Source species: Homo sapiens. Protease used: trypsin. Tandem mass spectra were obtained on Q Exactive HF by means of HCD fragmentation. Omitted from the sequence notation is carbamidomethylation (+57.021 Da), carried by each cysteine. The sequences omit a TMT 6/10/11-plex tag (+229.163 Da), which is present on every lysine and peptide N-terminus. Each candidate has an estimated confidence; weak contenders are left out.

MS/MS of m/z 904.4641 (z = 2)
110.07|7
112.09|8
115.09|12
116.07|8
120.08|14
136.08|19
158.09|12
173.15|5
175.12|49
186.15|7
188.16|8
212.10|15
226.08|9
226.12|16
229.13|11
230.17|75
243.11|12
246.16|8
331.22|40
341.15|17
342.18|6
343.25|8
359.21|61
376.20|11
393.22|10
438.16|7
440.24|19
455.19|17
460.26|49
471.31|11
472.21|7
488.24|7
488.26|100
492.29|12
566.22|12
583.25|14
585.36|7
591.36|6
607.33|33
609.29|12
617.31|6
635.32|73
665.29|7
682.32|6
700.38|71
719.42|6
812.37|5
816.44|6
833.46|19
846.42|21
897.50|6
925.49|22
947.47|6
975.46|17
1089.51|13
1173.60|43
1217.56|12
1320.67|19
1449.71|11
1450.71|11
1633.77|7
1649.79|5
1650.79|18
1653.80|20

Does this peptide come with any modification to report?
Modifications to report: none.

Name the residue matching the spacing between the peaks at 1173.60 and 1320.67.
The gap comes to 147.07. The residue that fits is phenylalanine (F), residue mass 147.07.

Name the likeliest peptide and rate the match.
EEFPNENQVVFAR, probability 99%

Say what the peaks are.
112.09 = imm R-17; 120.08 = imm F; 158.09 = y1-17; 175.12 = y1; 212.10 = int PN; 229.13 = y2-17; 230.17 = intact tag; 243.11 = int NQ; 246.16 = y2; 331.22 = a1; 341.15 = int PNE; 342.18 = int NQV; 359.21 = b1; 376.20 = y3-17; 393.22 = y3; 455.19 = int PNEN; 460.26 = a2; 488.26 = b2; 492.29 = y4; 583.25 = int PNENQ; 591.36 = y5; 607.33 = a3; 617.31 = b3-18; 635.32 = b3; 682.32 = int PNENQV; 719.42 = y6; 816.44 = y7-17; 833.46 = y7; 846.42 = b5; 947.47 = a6; 975.46 = b6; 1089.51 = b7; 1173.60 = y10; 1217.56 = b8; 1320.67 = y11; 1449.71 = y12; 1450.71 = y12 13C
Probable second peptide in the scan: LQNDPQLEAEYQQLQEDHQR, 3+, precursor 904.45. Ions: 440.24 = y3; 471.31 = b2; 585.36 = b3; 700.38 = b4; 812.37 = y6; 925.49 = b6